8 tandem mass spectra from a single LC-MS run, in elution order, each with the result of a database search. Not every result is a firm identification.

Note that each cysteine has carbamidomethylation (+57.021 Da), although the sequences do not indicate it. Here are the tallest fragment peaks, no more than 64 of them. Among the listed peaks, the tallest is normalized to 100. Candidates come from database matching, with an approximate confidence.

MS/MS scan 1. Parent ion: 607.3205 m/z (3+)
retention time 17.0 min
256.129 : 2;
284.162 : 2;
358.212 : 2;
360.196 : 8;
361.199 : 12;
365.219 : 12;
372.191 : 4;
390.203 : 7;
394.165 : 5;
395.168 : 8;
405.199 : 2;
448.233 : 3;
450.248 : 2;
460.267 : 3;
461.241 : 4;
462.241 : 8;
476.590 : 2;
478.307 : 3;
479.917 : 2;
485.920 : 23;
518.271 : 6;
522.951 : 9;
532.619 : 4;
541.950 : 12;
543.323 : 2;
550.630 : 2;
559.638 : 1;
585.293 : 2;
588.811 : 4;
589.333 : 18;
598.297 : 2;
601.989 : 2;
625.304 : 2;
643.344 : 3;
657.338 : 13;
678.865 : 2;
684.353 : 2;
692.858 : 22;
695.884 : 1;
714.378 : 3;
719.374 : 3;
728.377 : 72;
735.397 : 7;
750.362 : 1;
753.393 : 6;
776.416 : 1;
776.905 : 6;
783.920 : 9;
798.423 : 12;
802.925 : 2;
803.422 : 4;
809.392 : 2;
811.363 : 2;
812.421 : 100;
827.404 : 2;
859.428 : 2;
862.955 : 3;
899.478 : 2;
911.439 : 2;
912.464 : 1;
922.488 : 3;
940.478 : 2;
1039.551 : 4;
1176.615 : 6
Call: TNVN(deam)GGAIAVGHPLGASGAR
Reliability: more likely than not
Fragment assignments:
256.129 : 2 unknown;
284.162 : 2 unknown;
358.212 : 2 unknown;
360.196 : 8 unknown;
361.199 : 12 unknown;
365.219 : 12 unknown;
372.191 : 4 unknown;
390.203 : 7 y4;
394.165 : 5 unknown;
395.168 : 8 unknown;
405.199 : 2 unknown;
448.233 : 3 unknown;
450.248 : 2 unknown;
460.267 : 3 unknown;
461.241 : 4 y5;
462.241 : 8 unknown;
476.590 : 2 unknown;
478.307 : 3 unknown;
479.917 : 2 unknown;
485.920 : 23 unknown;
518.271 : 6 y6;
522.951 : 9 unknown;
532.619 : 4 unknown;
541.950 : 12 unknown;
543.323 : 2 unknown;
550.630 : 2 unknown;
559.638 : 1 unknown;
585.293 : 2 unknown;
588.811 : 4 unknown;
589.333 : 18 unknown;
598.297 : 2 unknown;
601.989 : 2 unknown;
625.304 : 2 unknown;
643.344 : 3 unknown;
657.338 : 13 unknown;
678.865 : 2 unknown;
684.353 : 2 unknown;
692.858 : 22 unknown;
695.884 : 1 y16^2;
714.378 : 3 unknown;
719.374 : 3 unknown;
728.377 : 72 unknown;
735.397 : 7 unknown;
750.362 : 1 unknown;
753.393 : 6 y17^2;
776.416 : 1 unknown;
776.905 : 6 unknown;
783.920 : 9 unknown;
798.423 : 12 unknown;
802.925 : 2 y18^2;
803.422 : 4 y18^2 13C;
809.392 : 2 unknown;
811.363 : 2 unknown;
812.421 : 100 unknown;
827.404 : 2 unknown;
859.428 : 2 unknown;
862.955 : 3 unknown;
899.478 : 2 unknown;
911.439 : 2 unknown;
912.464 : 1 unknown;
922.488 : 3 y10;
940.478 : 2 unknown;
1039.551 : 4 unknown;
1176.615 : 6 unknown

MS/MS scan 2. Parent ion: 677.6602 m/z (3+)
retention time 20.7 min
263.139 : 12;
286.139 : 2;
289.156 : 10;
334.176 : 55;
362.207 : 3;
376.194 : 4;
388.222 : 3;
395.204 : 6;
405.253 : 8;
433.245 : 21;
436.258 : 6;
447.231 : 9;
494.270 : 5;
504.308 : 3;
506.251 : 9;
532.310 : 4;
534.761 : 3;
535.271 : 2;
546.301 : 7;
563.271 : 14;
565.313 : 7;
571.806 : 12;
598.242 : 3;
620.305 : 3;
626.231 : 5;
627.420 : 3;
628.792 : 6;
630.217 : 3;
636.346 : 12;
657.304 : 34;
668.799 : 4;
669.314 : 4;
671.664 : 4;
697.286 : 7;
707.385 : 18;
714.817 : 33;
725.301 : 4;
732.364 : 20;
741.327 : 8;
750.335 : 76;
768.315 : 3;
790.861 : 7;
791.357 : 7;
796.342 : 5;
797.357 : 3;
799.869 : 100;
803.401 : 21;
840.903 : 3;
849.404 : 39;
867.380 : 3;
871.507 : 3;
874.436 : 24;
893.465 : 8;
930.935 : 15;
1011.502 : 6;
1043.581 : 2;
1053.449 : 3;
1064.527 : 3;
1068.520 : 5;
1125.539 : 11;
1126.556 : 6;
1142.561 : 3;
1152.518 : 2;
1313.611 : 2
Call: GLYVVADGMGGHAAGEVASNR
Reliability: almost certain
Share of listed intensity explained: 77% | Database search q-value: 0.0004 | Peptide ends: one end was not made by the enzyme
Fragment assignments:
263.139 : 12 internal-YV;
286.139 : 2 internal-VAD;
289.156 : 10 unknown;
334.176 : 55 b3;
362.207 : 3 internal-YVV;
376.194 : 4 y3;
388.222 : 3 unknown;
395.204 : 6 unknown;
405.253 : 8 a4;
433.245 : 21 b4;
436.258 : 6 unknown;
447.231 : 9 y4;
494.270 : 5 unknown;
504.308 : 3 unknown;
506.251 : 9 y10^2;
532.310 : 4 b5;
534.761 : 3 y11^2;
535.271 : 2 unknown;
546.301 : 7 y5;
563.271 : 14 y12^2;
565.313 : 7 unknown;
571.806 : 12 unknown;
598.242 : 3 unknown;
620.305 : 3 unknown;
626.231 : 5 unknown;
627.420 : 3 unknown;
628.792 : 6 y13^2;
630.217 : 3 unknown;
636.346 : 12 unknown;
657.304 : 34 y14^2;
668.799 : 4 unknown;
669.314 : 4 unknown;
671.664 : 4 parent-18^3;
697.286 : 7 unknown;
707.385 : 18 unknown;
714.817 : 33 y15^2;
725.301 : 4 unknown;
732.364 : 20 y7;
741.327 : 8 y16-18^2;
750.335 : 76 y16^2;
768.315 : 3 unknown;
790.861 : 7 y17-18^2;
791.357 : 7 y17-17^2;
796.342 : 5 unknown;
797.357 : 3 unknown;
799.869 : 100 y17^2;
803.401 : 21 y8;
840.903 : 3 unknown;
849.404 : 39 y18^2;
867.380 : 3 unknown;
871.507 : 3 unknown;
874.436 : 24 y9;
893.465 : 8 unknown;
930.935 : 15 y19^2;
1011.502 : 6 y10;
1043.581 : 2 unknown;
1053.449 : 3 unknown;
1064.527 : 3 unknown;
1068.520 : 5 y11;
1125.539 : 11 y12;
1126.556 : 6 unknown;
1142.561 : 3 unknown;
1152.518 : 2 unknown;
1313.611 : 2 y14

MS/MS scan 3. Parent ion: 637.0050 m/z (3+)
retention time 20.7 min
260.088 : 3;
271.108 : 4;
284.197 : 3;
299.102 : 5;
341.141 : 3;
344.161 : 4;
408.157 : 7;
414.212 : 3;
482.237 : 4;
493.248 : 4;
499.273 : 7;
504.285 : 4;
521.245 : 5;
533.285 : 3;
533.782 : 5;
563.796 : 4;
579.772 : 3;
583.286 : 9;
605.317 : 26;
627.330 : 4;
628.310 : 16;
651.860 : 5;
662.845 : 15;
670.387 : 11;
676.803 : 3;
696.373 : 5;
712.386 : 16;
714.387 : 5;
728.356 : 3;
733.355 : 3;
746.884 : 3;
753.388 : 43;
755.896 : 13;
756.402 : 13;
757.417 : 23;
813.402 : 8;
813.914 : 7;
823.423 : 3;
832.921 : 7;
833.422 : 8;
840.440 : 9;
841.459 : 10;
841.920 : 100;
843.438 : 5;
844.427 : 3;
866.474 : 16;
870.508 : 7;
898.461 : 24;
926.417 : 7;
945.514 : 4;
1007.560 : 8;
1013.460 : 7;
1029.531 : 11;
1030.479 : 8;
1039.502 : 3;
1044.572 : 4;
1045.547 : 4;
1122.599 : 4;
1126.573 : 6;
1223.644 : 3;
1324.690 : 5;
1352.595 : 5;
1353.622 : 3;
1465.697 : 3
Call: LLGDSVTTDHISPAGNIAK
Reliability: almost certain
Share of listed intensity explained: 48% | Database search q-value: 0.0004 | Peptide ends: one end was not made by the enzyme
Fragment assignments:
260.088 : 3 internal-GDS;
271.108 : 4 unknown;
284.197 : 3 b3;
299.102 : 5 unknown;
341.141 : 3 unknown;
344.161 : 4 unknown;
408.157 : 7 unknown;
414.212 : 3 unknown;
482.237 : 4 unknown;
493.248 : 4 unknown;
499.273 : 7 unknown;
504.285 : 4 y10^2;
521.245 : 5 unknown;
533.285 : 3 unknown;
533.782 : 5 unknown;
563.796 : 4 unknown;
579.772 : 3 unknown;
583.286 : 9 unknown;
605.317 : 26 unknown;
627.330 : 4 unknown;
628.310 : 16 unknown;
651.860 : 5 unknown;
662.845 : 15 y13^2;
670.387 : 11 y7;
676.803 : 3 unknown;
696.373 : 5 unknown;
712.386 : 16 y14^2;
714.387 : 5 unknown;
728.356 : 3 unknown;
733.355 : 3 unknown;
746.884 : 3 y15-18^2;
753.388 : 43 unknown;
755.896 : 13 y15^2;
756.402 : 13 y15^2 13C;
757.417 : 23 y8;
813.402 : 8 y16^2;
813.914 : 7 unknown;
823.423 : 3 unknown;
832.921 : 7 y17-18^2;
833.422 : 8 y17-18^2 13C;
840.440 : 9 unknown;
841.459 : 10 unknown;
841.920 : 100 y17^2;
843.438 : 5 unknown;
844.427 : 3 unknown;
866.474 : 16 unknown;
870.508 : 7 y9;
898.461 : 24 y18^2;
926.417 : 7 unknown;
945.514 : 4 unknown;
1007.560 : 8 y10;
1013.460 : 7 unknown;
1029.531 : 11 unknown;
1030.479 : 8 unknown;
1039.502 : 3 b10;
1044.572 : 4 unknown;
1045.547 : 4 unknown;
1122.599 : 4 y11;
1126.573 : 6 unknown;
1223.644 : 3 y12;
1324.690 : 5 y13;
1352.595 : 5 unknown;
1353.622 : 3 unknown;
1465.697 : 3 unknown

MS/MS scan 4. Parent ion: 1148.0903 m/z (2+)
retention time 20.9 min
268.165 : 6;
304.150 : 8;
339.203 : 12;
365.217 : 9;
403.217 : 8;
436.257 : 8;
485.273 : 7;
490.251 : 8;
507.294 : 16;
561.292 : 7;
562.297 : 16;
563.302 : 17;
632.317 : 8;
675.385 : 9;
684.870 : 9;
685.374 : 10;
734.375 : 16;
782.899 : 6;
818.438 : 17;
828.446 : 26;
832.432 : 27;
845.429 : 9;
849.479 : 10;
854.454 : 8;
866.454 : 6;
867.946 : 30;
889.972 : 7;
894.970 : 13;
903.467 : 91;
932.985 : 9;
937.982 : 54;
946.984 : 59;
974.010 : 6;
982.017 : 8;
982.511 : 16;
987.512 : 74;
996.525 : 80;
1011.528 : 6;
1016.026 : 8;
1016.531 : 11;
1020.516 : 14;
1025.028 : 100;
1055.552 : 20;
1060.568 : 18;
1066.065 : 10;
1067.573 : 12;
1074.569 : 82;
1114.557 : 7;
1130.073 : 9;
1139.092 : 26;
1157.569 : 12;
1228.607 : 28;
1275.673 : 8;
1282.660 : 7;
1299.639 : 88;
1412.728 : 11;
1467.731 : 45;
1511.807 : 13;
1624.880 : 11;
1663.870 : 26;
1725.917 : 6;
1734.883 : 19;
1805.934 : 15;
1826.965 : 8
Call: GQGPETTIVHHAAPAPVAASVGVE
Reliability: almost certain
Share of listed intensity explained: 84% | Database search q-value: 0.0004 | Species: Myxococcus xanthus | Peptide ends: one end was not made by the enzyme
Fragment assignments:
268.165 : 6 internal-APV;
304.150 : 8 y3;
339.203 : 12 internal-APVA;
365.217 : 9 internal-PAPV;
403.217 : 8 y4;
436.257 : 8 internal-PAPVA;
485.273 : 7 unknown;
490.251 : 8 y5;
507.294 : 16 internal-PAPVAA;
561.292 : 7 y6;
562.297 : 16 unknown;
563.302 : 17 unknown;
632.317 : 8 y7;
675.385 : 9 unknown;
684.870 : 9 unknown;
685.374 : 10 unknown;
734.375 : 16 b15^2;
782.899 : 6 b16^2;
818.438 : 17 unknown;
828.446 : 26 y9;
832.432 : 27 b17^2;
845.429 : 9 unknown;
849.479 : 10 unknown;
854.454 : 8 y18-18^2;
866.454 : 6 unknown;
867.946 : 30 b18^2;
889.972 : 7 unknown;
894.970 : 13 unknown;
903.467 : 91 b19^2;
932.985 : 9 unknown;
937.982 : 54 b20-18^2;
946.984 : 59 b20^2;
974.010 : 6 unknown;
982.017 : 8 unknown;
982.511 : 16 unknown;
987.512 : 74 b21-18^2;
996.525 : 80 y11;
1011.528 : 6 unknown;
1016.026 : 8 b22-18^2;
1016.531 : 11 b22-17^2;
1020.516 : 14 b10;
1025.028 : 100 b22^2;
1055.552 : 20 y22^2;
1060.568 : 18 unknown;
1066.065 : 10 b23-17^2;
1067.573 : 12 y12;
1074.569 : 82 b23^2;
1114.557 : 7 unknown;
1130.073 : 9 unknown;
1139.092 : 26 parent-18^2;
1157.569 : 12 b11;
1228.607 : 28 b12;
1275.673 : 8 y14;
1282.660 : 7 unknown;
1299.639 : 88 b13;
1412.728 : 11 y15;
1467.731 : 45 b15;
1511.807 : 13 y16;
1624.880 : 11 y17;
1663.870 : 26 b17;
1725.917 : 6 y18;
1734.883 : 19 b18;
1805.934 : 15 b19;
1826.965 : 8 y19

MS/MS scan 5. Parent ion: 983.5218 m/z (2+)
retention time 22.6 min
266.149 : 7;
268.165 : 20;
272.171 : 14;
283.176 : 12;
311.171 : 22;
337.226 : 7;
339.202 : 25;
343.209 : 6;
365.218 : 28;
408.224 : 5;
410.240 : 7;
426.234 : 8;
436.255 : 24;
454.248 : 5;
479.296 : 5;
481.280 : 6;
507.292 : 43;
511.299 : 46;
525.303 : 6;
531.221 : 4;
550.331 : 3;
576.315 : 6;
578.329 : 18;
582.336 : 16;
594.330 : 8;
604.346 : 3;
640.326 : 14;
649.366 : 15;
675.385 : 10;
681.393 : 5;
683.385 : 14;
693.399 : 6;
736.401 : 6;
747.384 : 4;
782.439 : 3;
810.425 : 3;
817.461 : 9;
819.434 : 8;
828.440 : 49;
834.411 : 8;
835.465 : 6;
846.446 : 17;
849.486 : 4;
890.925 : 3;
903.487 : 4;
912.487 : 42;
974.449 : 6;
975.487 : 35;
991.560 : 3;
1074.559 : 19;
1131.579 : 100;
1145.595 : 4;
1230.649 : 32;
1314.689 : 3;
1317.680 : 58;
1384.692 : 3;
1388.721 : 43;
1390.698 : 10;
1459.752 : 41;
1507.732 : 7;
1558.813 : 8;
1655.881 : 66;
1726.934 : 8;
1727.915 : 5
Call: AAPAPVAASVGVEYTAPAAPR
Reliability: almost certain
Share of listed intensity explained: 85% | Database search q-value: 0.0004 | Species: Myxococcus xanthus | Peptide ends: one end was not made by the enzyme
Fragment assignments:
266.149 : 7 internal-PAP;
268.165 : 20 internal-APV;
272.171 : 14 y2;
283.176 : 12 a4;
311.171 : 22 b4;
337.226 : 7 unknown;
339.202 : 25 internal-APVA;
343.209 : 6 y3;
365.218 : 28 internal-PAPV;
408.224 : 5 b5;
410.240 : 7 unknown;
426.234 : 8 internal-PVAAS;
436.255 : 24 internal-PAPVA;
454.248 : 5 unknown;
479.296 : 5 a6;
481.280 : 6 unknown;
507.292 : 43 b6;
511.299 : 46 y5;
525.303 : 6 internal-PVAASV;
531.221 : 4 unknown;
550.331 : 3 a7;
576.315 : 6 unknown;
578.329 : 18 b7;
582.336 : 16 y6;
594.330 : 8 unknown;
604.346 : 3 unknown;
640.326 : 14 unknown;
649.366 : 15 b8;
675.385 : 10 unknown;
681.393 : 5 unknown;
683.385 : 14 y7;
693.399 : 6 unknown;
736.401 : 6 b9;
747.384 : 4 unknown;
782.439 : 3 unknown;
810.425 : 3 unknown;
817.461 : 9 b10-18;
819.434 : 8 y17-18^2;
828.440 : 49 y17^2;
834.411 : 8 unknown;
835.465 : 6 b10;
846.446 : 17 y8;
849.486 : 4 unknown;
890.925 : 3 unknown;
903.487 : 4 y19-18^2;
912.487 : 42 y19^2;
974.449 : 6 unknown;
975.487 : 35 y9;
991.560 : 3 b12;
1074.559 : 19 y10;
1131.579 : 100 y11;
1145.595 : 4 unknown;
1230.649 : 32 y12;
1314.689 : 3 unknown;
1317.680 : 58 y13;
1384.692 : 3 unknown;
1388.721 : 43 y14;
1390.698 : 10 unknown;
1459.752 : 41 y15;
1507.732 : 7 unknown;
1558.813 : 8 y16;
1655.881 : 66 y17;
1726.934 : 8 unknown;
1727.915 : 5 unknown

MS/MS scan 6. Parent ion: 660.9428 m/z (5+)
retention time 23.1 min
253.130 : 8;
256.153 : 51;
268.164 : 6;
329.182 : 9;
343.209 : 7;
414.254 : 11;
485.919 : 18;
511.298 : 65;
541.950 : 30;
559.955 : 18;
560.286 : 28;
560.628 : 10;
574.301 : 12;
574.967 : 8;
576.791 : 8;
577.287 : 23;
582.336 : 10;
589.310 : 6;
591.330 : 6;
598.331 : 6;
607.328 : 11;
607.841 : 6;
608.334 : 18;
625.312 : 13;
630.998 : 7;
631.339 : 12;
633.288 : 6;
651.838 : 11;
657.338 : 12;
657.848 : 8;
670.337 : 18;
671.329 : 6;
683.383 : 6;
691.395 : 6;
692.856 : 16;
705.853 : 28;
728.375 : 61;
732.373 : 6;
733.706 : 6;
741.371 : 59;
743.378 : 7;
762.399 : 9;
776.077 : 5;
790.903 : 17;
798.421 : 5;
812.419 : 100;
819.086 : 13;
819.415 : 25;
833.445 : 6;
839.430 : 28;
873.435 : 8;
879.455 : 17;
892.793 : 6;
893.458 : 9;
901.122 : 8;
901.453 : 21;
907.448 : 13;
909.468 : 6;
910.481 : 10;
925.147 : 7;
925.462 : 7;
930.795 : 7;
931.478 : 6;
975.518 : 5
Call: RGQGPETTIVHHAAPAPVAASVGVEYTAPAAPR with a sodium ion in place of a proton (+21.982 Da) (unlocalised)
Reliability: highly likely
Species: Myxococcus xanthus
Fragment assignments:
253.130 : 8 unknown;
256.153 : 51 y5^2;
268.164 : 6 internal-APV;
329.182 : 9 internal-VAAS;
343.209 : 7 y3;
414.254 : 11 unknown;
485.919 : 18 b14^3;
511.298 : 65 y5;
541.950 : 30 b16^3;
559.955 : 18 unknown;
560.286 : 28 unknown;
560.628 : 10 unknown;
574.301 : 12 b17^3;
574.967 : 8 unknown;
576.791 : 8 unknown;
577.287 : 23 y11^2;
582.336 : 10 y6;
589.310 : 6 unknown;
591.330 : 6 unknown;
598.331 : 6 unknown;
607.328 : 11 b18^3;
607.841 : 6 unknown;
608.334 : 18 unknown;
625.312 : 13 b6;
630.998 : 7 b19^3;
631.339 : 12 b19^3 13C;
633.288 : 6 unknown;
651.838 : 11 unknown;
657.338 : 12 b12^2;
657.848 : 8 unknown;
670.337 : 18 y13^2;
671.329 : 6 unknown;
683.383 : 6 y7;
691.395 : 6 unknown;
692.856 : 16 b13^2;
705.853 : 28 y14^2;
728.375 : 61 b14^2;
732.373 : 6 y15-18^2;
733.706 : 6 unknown;
741.371 : 59 y15^2;
743.378 : 7 unknown;
762.399 : 9 unknown;
776.077 : 5 unknown;
790.903 : 17 y16^2;
798.421 : 5 unknown;
812.419 : 100 b16^2;
819.086 : 13 b25^3;
819.415 : 25 b25^3 13C;
833.445 : 6 unknown;
839.430 : 28 y17^2;
873.435 : 8 b26^3;
879.455 : 17 unknown;
892.793 : 6 y27^3;
893.458 : 9 unknown;
901.122 : 8 unknown;
901.453 : 21 unknown;
907.448 : 13 unknown;
909.468 : 6 unknown;
910.481 : 10 b18^2;
925.147 : 7 unknown;
925.462 : 7 unknown;
930.795 : 7 b28^3;
931.478 : 6 unknown;
975.518 : 5 unknown

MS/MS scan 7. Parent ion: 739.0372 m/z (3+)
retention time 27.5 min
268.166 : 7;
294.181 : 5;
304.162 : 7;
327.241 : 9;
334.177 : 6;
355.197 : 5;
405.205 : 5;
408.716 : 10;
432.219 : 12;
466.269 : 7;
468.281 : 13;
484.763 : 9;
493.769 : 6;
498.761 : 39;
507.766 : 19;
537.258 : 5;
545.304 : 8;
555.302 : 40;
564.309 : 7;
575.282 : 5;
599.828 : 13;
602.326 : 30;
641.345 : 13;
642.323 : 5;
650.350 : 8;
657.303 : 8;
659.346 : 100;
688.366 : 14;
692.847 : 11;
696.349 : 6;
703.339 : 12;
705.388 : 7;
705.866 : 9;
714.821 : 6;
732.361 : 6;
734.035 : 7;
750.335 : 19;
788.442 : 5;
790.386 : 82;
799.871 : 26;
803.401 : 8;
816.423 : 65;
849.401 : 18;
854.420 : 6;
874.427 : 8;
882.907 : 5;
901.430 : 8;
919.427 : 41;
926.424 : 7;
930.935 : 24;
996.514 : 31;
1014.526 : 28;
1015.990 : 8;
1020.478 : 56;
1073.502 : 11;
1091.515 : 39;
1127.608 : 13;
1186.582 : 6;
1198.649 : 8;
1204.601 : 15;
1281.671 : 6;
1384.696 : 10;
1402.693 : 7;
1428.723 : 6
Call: ALGLYVVADGMGGHAAGEVASNR
Reliability: highly likely
Share of listed intensity explained: 14% | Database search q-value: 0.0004 | Peptide ends: one end was not made by the enzyme
Fragment assignments:
268.166 : 7 unknown;
294.181 : 5 unknown;
304.162 : 7 unknown;
327.241 : 9 unknown;
334.177 : 6 unknown;
355.197 : 5 unknown;
405.205 : 5 unknown;
408.716 : 10 unknown;
432.219 : 12 unknown;
466.269 : 7 unknown;
468.281 : 13 unknown;
484.763 : 9 unknown;
493.769 : 6 unknown;
498.761 : 39 unknown;
507.766 : 19 unknown;
537.258 : 5 unknown;
545.304 : 8 unknown;
555.302 : 40 unknown;
564.309 : 7 unknown;
575.282 : 5 unknown;
599.828 : 13 unknown;
602.326 : 30 unknown;
641.345 : 13 unknown;
642.323 : 5 unknown;
650.350 : 8 unknown;
657.303 : 8 y14^2;
659.346 : 100 unknown;
688.366 : 14 unknown;
692.847 : 11 unknown;
696.349 : 6 unknown;
703.339 : 12 unknown;
705.388 : 7 unknown;
705.866 : 9 unknown;
714.821 : 6 y15^2;
732.361 : 6 y7;
734.035 : 7 unknown;
750.335 : 19 y16^2;
788.442 : 5 unknown;
790.386 : 82 unknown;
799.871 : 26 y17^2;
803.401 : 8 y8;
816.423 : 65 unknown;
849.401 : 18 y18^2;
854.420 : 6 unknown;
874.427 : 8 y9;
882.907 : 5 unknown;
901.430 : 8 unknown;
919.427 : 41 unknown;
926.424 : 7 unknown;
930.935 : 24 y19^2;
996.514 : 31 unknown;
1014.526 : 28 unknown;
1015.990 : 8 y21^2;
1020.478 : 56 unknown;
1073.502 : 11 unknown;
1091.515 : 39 unknown;
1127.608 : 13 unknown;
1186.582 : 6 b13-18;
1198.649 : 8 unknown;
1204.601 : 15 b13;
1281.671 : 6 unknown;
1384.696 : 10 unknown;
1402.693 : 7 unknown;
1428.723 : 6 unknown

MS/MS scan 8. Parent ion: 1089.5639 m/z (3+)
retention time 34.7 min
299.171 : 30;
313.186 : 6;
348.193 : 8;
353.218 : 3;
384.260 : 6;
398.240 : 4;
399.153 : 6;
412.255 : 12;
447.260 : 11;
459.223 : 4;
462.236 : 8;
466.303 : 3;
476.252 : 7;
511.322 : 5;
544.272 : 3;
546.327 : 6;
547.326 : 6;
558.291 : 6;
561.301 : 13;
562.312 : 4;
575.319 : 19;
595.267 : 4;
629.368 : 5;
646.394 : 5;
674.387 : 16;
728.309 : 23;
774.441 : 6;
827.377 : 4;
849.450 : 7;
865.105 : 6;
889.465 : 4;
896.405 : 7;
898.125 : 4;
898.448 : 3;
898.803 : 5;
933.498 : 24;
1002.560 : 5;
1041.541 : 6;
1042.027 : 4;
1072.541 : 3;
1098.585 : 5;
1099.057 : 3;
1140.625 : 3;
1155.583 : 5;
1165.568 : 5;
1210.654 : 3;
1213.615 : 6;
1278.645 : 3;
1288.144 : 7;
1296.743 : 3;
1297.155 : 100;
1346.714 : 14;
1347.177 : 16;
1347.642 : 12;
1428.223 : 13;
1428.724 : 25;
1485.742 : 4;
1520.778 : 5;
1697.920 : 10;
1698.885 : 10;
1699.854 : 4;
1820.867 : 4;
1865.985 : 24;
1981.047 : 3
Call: VQAIYVPADDLTDPAPATAFAHLDATTVLNR
Reliability: highly likely
Share of listed intensity explained: 66% | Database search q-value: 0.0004 | Species: Myxococcus xanthus | Peptide ends: one end was not made by the enzyme
Fragment assignments:
299.171 : 30 b3;
313.186 : 6 internal-QAI;
348.193 : 8 internal-AIY;
353.218 : 3 unknown;
384.260 : 6 a4;
398.240 : 4 unknown;
399.153 : 6 internal-PADD;
412.255 : 12 b4;
447.260 : 11 internal-AIYV;
459.223 : 4 unknown;
462.236 : 8 unknown;
466.303 : 3 unknown;
476.252 : 7 internal-QAIY;
511.322 : 5 unknown;
544.272 : 3 unknown;
546.327 : 6 unknown;
547.326 : 6 a5;
558.291 : 6 b5-17;
561.301 : 13 y10-18^2;
562.312 : 4 unknown;
575.319 : 19 b5;
595.267 : 4 unknown;
629.368 : 5 unknown;
646.394 : 5 a6;
674.387 : 16 b6;
728.309 : 23 unknown;
774.441 : 6 y7;
827.377 : 4 unknown;
849.450 : 7 y16^2;
865.105 : 6 unknown;
889.465 : 4 y8;
896.405 : 7 unknown;
898.125 : 4 unknown;
898.448 : 3 unknown;
898.803 : 5 unknown;
933.498 : 24 y18^2;
1002.560 : 5 y9;
1041.541 : 6 y20^2;
1042.027 : 4 unknown;
1072.541 : 3 b10;
1098.585 : 5 unknown;
1099.057 : 3 unknown;
1140.625 : 3 unknown;
1155.583 : 5 y22^2;
1165.568 : 5 unknown;
1210.654 : 3 y11;
1213.615 : 6 unknown;
1278.645 : 3 unknown;
1288.144 : 7 y25-18^2;
1296.743 : 3 unknown;
1297.155 : 100 y25^2;
1346.714 : 14 unknown;
1347.177 : 16 unknown;
1347.642 : 12 unknown;
1428.223 : 13 y27^2;
1428.724 : 25 y27^2 13C;
1485.742 : 4 unknown;
1520.778 : 5 unknown;
1697.920 : 10 y16;
1698.885 : 10 unknown;
1699.854 : 4 unknown;
1820.867 : 4 unknown;
1865.985 : 24 y18;
1981.047 : 3 y19

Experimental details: Species: Myxococcus xanthus. Conditions of this sample: material: cells; treatment: biotin 100 µM and cephalexin 35 µg/ml; time: 4 h; medium: 1% CTT liquid medium; extract: streptavidin enrichment of biotinylated proteins, on-bead tryptic digest. Digestion protease: trypsin. The fragmentation method was HCD, and the measurements were made on Orbitrap Exploris 480.